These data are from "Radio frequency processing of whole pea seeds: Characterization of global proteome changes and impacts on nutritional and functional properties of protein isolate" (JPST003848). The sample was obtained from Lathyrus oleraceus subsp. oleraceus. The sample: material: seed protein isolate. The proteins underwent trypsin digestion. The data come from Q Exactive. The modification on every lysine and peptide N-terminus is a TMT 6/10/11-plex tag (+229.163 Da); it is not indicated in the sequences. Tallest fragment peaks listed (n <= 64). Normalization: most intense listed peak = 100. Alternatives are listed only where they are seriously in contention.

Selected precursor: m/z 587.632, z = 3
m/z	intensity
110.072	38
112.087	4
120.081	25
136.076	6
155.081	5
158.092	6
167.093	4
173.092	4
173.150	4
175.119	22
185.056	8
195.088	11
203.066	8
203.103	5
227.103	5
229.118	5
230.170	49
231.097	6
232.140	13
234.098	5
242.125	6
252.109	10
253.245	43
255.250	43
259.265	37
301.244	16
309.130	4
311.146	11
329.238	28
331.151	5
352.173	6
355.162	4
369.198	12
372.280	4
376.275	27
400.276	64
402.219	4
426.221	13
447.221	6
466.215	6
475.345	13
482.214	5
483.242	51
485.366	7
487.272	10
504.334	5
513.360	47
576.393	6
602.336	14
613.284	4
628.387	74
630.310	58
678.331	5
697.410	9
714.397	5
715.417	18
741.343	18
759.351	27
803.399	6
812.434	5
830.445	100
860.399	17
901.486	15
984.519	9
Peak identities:
110.072,immonium H
112.087,immonium R-17
120.081,immonium F
155.081,int. AT-18
158.092,y1-17
167.093,int. GH-28
173.092,int. AT
175.119,y1
185.056,int. DS-18
195.088,int. GH
203.066,int. DS
203.103,int. TE-28
229.118,int. LD
230.170,tag ion
231.097,int. TE
232.140,y2
242.125,y5^2+
252.109,int. GGH
301.244,a1
309.130,int. GGHG
329.238,b1
352.173,y3-17
369.198,y3
372.280,a2
400.276,b2
426.221,y4
483.242,y5
485.366,a3
513.360,b3
613.284,y6-17
628.387,b4
630.310,y6
697.410,b5-18
715.417,b5
741.343,y7-18
759.351,y7
812.434,b6-18
830.445,b6
860.399,y8
901.486,b7
984.519,b8-18
Possible sequences:
  VALDSDATEFGGHGR - 99%
Modified residues: only the fixed ones; Formula: C72[13C]4H118N21[15N]O26; Bonds covered: 14 of 14; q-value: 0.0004; Neutral mass: 1759.874 Da; Stretches of unproven order: none